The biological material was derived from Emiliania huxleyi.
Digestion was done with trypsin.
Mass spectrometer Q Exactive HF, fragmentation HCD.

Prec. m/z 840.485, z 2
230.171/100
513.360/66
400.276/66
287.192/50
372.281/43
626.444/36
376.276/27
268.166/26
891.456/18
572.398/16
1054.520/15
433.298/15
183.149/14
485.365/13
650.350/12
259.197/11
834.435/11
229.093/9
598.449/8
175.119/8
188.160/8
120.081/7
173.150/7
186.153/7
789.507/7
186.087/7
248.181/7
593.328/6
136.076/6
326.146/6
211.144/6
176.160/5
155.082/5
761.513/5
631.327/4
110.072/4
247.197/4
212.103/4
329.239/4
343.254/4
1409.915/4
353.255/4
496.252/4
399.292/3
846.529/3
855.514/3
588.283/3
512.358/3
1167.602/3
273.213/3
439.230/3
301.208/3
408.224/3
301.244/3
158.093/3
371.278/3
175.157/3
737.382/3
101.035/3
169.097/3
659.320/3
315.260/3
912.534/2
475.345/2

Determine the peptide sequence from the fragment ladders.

Precursor: m/z 840.485; charge: 2+; neutral mass: 1678.955 Da.

y ladder (C-terminus first), start = water + proton (19.018):
y1 376.276: +357.258 = K(+229.16)
y2 433.298: +57.022 = G
y3 593.328: +160.030 = C(+57.02)
y4 650.350: +57.022 = G
y5 737.382: +87.032 = S
y6 834.435: +97.053 = P
y7 891.456: +57.021 = G
y8 1054.520: +163.064 = Y
y9 1167.602: +113.082 = L/I
Remainder from the last y ion to MH+: 512.36 = an unresolved gap

b series | from N-terminus | start H+ (1.007):
b1 287.192: +286.185 = G with the terminal +229.16
b2 400.276: +113.084 = L/I
b3 513.360: +113.084 = L/I
b4 626.444: +113.084 = L/I
b5 789.507: +163.063 = Y
b6 846.529: +57.022 = G

Sequence matched: [+229.1629]-GILLYGPSGC[+57.0215]GK[+229.1629] (theoretical mass 1678.948 Da). The mass differences alone cannot distinguish L from I.

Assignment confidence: near certain
Assigned peaks: 136.076: imm(Y); 155.082: int. GP; 230.171: cleaved tag; 259.197: a1; 287.192: b1; 372.281: a2; 376.276: y1; 400.276: b2; 433.298: y2; 485.365: a3; 513.360: b3; 593.328: y3; 598.449: a4; 626.444: b4; 650.350: y4; 737.382: y5; 761.513: a5; 789.507: b5; 834.435: y6; 846.529: b6; 891.456: y7; 1054.520: y8; 1167.602: y9